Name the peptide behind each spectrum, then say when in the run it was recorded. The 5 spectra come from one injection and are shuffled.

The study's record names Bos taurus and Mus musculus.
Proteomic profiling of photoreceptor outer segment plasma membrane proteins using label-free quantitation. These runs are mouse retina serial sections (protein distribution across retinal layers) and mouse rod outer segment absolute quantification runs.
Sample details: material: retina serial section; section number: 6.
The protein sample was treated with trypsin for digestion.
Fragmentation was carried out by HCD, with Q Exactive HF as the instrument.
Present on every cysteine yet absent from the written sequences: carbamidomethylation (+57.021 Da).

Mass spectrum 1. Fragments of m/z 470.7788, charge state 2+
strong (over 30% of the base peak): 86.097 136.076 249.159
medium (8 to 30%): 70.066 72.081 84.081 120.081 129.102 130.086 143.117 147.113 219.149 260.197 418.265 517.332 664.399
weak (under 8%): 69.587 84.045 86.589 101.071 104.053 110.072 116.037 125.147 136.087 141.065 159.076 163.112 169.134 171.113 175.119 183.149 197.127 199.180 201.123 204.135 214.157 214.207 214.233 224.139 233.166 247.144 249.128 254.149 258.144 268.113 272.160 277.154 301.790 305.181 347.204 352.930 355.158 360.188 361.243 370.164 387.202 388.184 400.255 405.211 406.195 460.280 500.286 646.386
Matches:
* YIFVGTLK, 0.99
Peaks accounted for:
mz,ion
147.113,y1
260.197,y2
361.243,y3
418.265,y4
517.332,y5
664.399,y6
277.154,b2
129.102,y1-H2O
130.086,y1-NH3
400.255,y4-H2O
201.123,y4-NH3^2
646.386,y6-H2O
249.159,a2
141.065,internal GT-H2O
159.076,internal GT
219.149,internal FV-CO
247.144,internal FV
254.149,internal GTL-H2O
258.144,internal VGT
272.160,internal GTL
405.211,internal FVGT
72.081,imm V
84.081,imm K-NH3
86.097,imm L/I
120.081,imm F
136.076,imm Y
Retention time: 66.2 min

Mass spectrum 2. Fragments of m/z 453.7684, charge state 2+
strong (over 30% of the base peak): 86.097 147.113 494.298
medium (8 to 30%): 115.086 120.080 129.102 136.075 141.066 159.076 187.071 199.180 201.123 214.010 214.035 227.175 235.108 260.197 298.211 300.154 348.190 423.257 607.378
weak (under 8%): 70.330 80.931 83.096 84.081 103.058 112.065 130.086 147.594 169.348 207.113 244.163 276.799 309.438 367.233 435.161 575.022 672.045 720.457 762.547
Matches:
* ADLIAYLK, 0.98
Peaks accounted for:
mz,ion
147.113,y1
260.197,y2
423.257,y3
494.298,y4
607.378,y5
720.457,y6
187.071,b2
300.154,b3
129.102,y1-H2O
130.086,y1-NH3
159.076,a2
199.180,internal LI-CO
207.113,internal AY-CO
227.175,internal LI
235.108,internal AY
298.211,internal LIA
348.190,internal IAY
84.081,imm K-NH3
86.097,imm L/I
136.075,imm Y
Retention time: 71.0 min

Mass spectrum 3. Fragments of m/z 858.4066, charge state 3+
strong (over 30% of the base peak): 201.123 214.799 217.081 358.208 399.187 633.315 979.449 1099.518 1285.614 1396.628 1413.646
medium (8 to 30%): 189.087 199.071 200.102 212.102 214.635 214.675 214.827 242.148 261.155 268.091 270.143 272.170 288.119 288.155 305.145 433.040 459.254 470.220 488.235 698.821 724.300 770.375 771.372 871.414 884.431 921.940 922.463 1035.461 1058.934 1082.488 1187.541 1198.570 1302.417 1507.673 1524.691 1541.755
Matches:
* SLSEAQDTSLQQSVSQNHSSTPNK, 0.99
Peaks accounted for:
mz,ion
261.155,y2
358.208,y3
459.254,y4
633.315,y6
770.375,y7
884.431,y8
1099.518,y10
1198.570,y11
1285.614,y12
1413.646,y13
1541.755,y14
771.372,y14^2
871.414,y16^2
921.940,y17^2
979.449,y18^2
201.123,b2
288.155,b3
488.235,b5
1082.488,y10-NH3
1396.628,y13-NH3
698.821,y13-NH3^2
1524.691,y14-NH3
270.143,b3-H2O
399.187,b4-H2O
470.220,b5-H2O
189.087,internal TS
199.071,internal SE-H2O
200.102,internal AQ
212.102,internal PN
217.081,internal SE
242.148,internal LQ
288.119,internal SEA
Retention time: 40.3 min

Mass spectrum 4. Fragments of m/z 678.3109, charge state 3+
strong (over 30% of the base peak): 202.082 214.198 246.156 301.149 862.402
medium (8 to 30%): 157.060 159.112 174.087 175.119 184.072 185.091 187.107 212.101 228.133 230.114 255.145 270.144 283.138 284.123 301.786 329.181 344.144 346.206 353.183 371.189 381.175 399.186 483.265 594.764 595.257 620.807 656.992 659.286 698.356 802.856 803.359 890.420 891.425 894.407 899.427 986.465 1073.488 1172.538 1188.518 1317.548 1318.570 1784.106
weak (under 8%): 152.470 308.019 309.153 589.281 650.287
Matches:
* NSVQTSVEDSSSNSQHQAK, 0.99
Peaks accounted for:
mz,ion
346.206,y3
483.265,y4
698.356,y6
899.427,y8
986.465,y9
1073.488,y10
1188.518,y11
594.764,y11^2
1317.548,y12
659.286,y12^2
802.856,y15^2
202.082,b2
301.149,b3
329.181,y3-NH3
184.072,b2-H2O
283.138,b3-H2O
284.123,b3-NH3
174.087,a2
344.144,internal VED
803.359,y15^2 M+1
Retention time: 24.1 min

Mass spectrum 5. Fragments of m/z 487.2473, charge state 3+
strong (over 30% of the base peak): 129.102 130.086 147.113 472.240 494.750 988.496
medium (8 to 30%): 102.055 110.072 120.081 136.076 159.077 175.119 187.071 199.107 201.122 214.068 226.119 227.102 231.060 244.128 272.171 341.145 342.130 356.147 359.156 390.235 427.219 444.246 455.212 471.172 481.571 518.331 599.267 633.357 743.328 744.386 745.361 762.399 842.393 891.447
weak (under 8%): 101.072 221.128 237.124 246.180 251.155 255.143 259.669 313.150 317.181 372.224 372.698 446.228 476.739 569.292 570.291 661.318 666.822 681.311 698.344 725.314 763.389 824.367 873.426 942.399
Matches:
* KDDIPEEDKGSVK, 0.99
Peaks accounted for:
mz,ion
147.113,y1
246.180,y2
390.235,y4
518.331,y5
259.669,y5^2
633.357,y6
317.181,y6^2
762.399,y7
891.447,y8
446.228,y8^2
988.496,y9
494.750,y9^2
244.128,b2
359.156,b3
472.240,b4
569.292,b5
698.344,b6
942.399,b8
129.102,y1-H2O
130.086,y1-NH3
372.224,y4-H2O
251.155,y5-NH3^2
744.386,y7-H2O
372.698,y7-H2O^2
873.426,y8-H2O
226.119,b2-H2O
227.102,b2-NH3
341.145,b3-H2O
342.130,b3-NH3
455.212,b4-NH3
681.311,b6-NH3
599.267,b11-NH3^2
444.246,a4
481.571,precursor-NH3^3
231.060,internal DD
356.147,internal PEE
471.172,internal PEED
102.055,imm E
Retention time: 24.2 min